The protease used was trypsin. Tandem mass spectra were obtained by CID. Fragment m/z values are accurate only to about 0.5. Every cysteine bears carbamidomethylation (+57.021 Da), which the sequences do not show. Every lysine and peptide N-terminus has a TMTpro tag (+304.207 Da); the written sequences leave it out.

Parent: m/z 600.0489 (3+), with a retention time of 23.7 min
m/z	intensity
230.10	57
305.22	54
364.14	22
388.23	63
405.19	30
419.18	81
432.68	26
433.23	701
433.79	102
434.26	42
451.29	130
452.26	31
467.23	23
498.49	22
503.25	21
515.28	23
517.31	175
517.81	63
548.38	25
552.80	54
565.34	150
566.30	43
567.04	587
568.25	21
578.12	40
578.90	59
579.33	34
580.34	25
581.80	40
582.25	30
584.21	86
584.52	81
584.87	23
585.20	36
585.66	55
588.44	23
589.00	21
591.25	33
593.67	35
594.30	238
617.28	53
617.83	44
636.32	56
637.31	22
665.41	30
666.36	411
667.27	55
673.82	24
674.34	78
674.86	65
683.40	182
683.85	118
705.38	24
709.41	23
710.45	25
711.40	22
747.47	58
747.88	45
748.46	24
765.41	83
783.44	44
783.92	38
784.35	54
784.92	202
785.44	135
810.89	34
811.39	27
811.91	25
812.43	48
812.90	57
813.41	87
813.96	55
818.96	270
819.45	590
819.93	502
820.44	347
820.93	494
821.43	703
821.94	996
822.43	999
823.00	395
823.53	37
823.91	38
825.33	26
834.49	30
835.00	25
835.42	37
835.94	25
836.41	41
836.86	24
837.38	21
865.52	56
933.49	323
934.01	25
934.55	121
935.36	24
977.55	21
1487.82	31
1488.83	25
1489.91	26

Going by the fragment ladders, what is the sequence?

Precursor: m/z 600.0489; charge: 3+; neutral mass: 1797.125 Da.

y series (read from the C-terminus; start 19.018, water plus a proton):
y1 451.29: +432.27 = K(+304.21)
y2 565.34: +114.05 = N
y3 666.36: +101.02 = T
y4 765.41: +99.05 = V
y5 836.41: +71.00 = A
y6 933.49: +97.08 = P
Remainder from the last y ion to MH+: 864.64 = a gap (could be K(+304.21) + Q, after taking off the terminal +304.21, in either order)

That gives (864.64 Da)PAVTNK; these steps do not settle the rest.

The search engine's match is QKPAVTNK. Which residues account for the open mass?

864.64 = (+304.21)-QK(+304.21) (calculated 864.568)
Whole peptide: calculated 1797.129 Da, measured 1797.125.

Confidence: 99%
Peak assignments: 419.18 is y_5²⁺; 433.23 is b_1 or y_1-H2O; 433.79 is b_2²⁺; 451.29 is y_1; 452.26 is y_1 iso1; 467.23 is y_6²⁺; 517.31 is b_4²⁺; 565.34 is y_2; 566.30 is y_2 iso1; 567.04 is b_5²⁺; 594.30 is parent-H2O³⁺; 666.36 is y_3; 667.27 is y_3 iso1; 683.40 is y_7²⁺; 747.47 is y_4-H2O; 765.41 is y_4; 819.45 is y_5-NH3; 836.41 is y_5; 865.52 is b_2; 933.49 is y_6